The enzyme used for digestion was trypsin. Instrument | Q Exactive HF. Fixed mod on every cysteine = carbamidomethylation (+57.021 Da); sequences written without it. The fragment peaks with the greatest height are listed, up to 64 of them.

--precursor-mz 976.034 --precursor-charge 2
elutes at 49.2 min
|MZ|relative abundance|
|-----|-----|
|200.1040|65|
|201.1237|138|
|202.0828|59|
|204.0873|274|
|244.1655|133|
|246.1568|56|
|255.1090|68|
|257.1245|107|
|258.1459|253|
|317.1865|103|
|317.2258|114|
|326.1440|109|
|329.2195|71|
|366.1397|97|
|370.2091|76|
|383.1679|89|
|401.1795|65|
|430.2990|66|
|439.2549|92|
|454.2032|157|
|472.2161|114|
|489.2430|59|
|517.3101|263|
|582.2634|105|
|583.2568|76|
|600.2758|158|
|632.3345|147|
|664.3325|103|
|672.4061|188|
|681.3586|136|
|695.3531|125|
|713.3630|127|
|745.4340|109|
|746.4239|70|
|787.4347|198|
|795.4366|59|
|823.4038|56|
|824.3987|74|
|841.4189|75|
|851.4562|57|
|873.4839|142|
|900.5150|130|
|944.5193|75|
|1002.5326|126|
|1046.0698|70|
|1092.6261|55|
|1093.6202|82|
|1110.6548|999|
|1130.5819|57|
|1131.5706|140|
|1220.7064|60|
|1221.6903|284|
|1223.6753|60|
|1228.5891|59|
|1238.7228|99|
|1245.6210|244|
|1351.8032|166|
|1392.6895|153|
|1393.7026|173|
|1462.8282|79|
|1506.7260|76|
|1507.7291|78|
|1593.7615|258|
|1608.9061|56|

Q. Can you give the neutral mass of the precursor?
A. 1950.053 Da, the result of (m/z minus 1.00728) times 2.

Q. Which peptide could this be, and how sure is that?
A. AGGSAGAQLQPLLDNQIGLK (prob. 0.99)

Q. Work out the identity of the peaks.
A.
1110.65: y10
1221.69: y11-NH3
787.43: y7
672.41: y6
1393.70: b15
1351.80: y12
600.28: b8
454.20: b7-H2O
681.36: PLLDNQ internal
900.52: y8
713.36: b9
695.35: b9-H2O
472.22: b7
326.14: b5-H2O
257.12: GAQ internal
582.26: b8-H2O
1238.72: y11
439.25: PLLD internal
383.17: b6-H2O
1093.62: y10-NH3
1462.83: y13-NH3
370.21: QLQ internal
841.42: b10
824.40: b10-NH3
255.11: b4-H2O
430.30: y4
200.10: AQ internal
401.18: b6
1220.71: y11-H2O
202.08: GGS internal
823.40: b10-H2O

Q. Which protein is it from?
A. Proteasome subunit beta type-1 (LOC113521658, A0A6J1X808), residues 156 to 175.

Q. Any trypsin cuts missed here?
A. Zero missed sites.

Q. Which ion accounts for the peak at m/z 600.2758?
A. m/z 600.2758 is labelled b8, which refers to the first 8 residues (AGGSAGAQ), charge 1+.

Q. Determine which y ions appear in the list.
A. y4, y6, y7, y8, y10, y11 and y12.